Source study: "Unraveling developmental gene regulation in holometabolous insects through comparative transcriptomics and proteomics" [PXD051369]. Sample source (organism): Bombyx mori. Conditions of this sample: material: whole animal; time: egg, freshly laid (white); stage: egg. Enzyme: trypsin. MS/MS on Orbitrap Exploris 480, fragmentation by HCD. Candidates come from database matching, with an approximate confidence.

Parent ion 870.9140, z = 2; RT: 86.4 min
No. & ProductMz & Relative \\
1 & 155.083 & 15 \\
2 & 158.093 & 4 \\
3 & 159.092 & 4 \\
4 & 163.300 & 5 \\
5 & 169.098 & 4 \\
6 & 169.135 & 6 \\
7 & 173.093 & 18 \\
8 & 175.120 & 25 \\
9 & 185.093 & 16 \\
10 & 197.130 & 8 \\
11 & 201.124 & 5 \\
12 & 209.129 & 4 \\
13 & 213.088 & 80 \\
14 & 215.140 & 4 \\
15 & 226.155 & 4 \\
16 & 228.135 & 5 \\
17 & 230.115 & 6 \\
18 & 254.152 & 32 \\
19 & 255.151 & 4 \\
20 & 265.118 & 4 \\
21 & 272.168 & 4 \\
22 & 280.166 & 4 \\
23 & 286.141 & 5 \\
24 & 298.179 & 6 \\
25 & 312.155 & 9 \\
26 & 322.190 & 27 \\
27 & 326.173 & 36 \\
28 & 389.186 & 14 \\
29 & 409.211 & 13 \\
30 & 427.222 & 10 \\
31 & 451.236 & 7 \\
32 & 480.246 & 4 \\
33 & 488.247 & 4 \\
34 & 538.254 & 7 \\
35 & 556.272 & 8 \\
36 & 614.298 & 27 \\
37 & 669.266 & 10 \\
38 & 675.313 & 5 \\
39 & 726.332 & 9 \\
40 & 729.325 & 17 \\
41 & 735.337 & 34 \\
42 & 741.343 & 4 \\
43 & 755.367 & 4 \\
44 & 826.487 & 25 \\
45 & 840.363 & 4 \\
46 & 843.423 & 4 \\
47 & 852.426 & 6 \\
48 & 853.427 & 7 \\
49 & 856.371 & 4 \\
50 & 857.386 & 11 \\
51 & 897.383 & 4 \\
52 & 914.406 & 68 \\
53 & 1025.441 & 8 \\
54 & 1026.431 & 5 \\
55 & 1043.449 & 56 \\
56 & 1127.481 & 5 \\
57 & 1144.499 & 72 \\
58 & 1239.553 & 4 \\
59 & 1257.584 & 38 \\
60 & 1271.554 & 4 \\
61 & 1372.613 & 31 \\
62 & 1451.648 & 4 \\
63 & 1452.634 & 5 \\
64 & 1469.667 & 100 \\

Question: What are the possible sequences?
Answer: ATVPDLTEGQDYEFR
Est. probability: 99%

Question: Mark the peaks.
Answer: y12 = 1469.667 | int PD = 213.088 | y9 = 1144.499 | y7 = 914.406 | y8 = 1043.449 | y10 = 1257.584 | int PDL = 326.173 | y12++ = 735.337 | b3-H2O = 254.152 | y11 = 1372.613 | y4 = 614.298 | y2 = 322.190 | y1 = 175.120 | b2 = 173.093 | y5 = 729.325 | int PD-CO = 185.093 | b2-H2O = 155.083 | y6 = 857.386 | int PDLT = 427.222 | y12-H2O++ = 726.332 | int VPD = 312.155 | y8-H2O = 1025.441 | int VP = 197.130 | y3 = 451.236 | int TVP = 298.179 | int VP-CO = 169.135 | y8-NH3 = 1026.431 | y9-NH3 = 1127.481 | y12-NH3 = 1452.634 | int TV = 201.124 | int LT = 215.140 | y6-NH3 = 840.363 | y7-NH3 = 897.383 | int TVP-H2O = 280.166 | y12-H2O = 1451.648 | y1-NH3 = 158.093

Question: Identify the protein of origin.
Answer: Hemolin (A0A8R2M820), residues 6778 to 6792; the same sequence is also encoded elsewhere (other genes: 1).

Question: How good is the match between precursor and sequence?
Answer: The theoretical value, m/z 870.9074, yields a relative error of +7.6 ppm.

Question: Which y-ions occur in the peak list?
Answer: y1, y2, y3, y4, y5, y6, y7, y8, y9, y10, y11 and y12.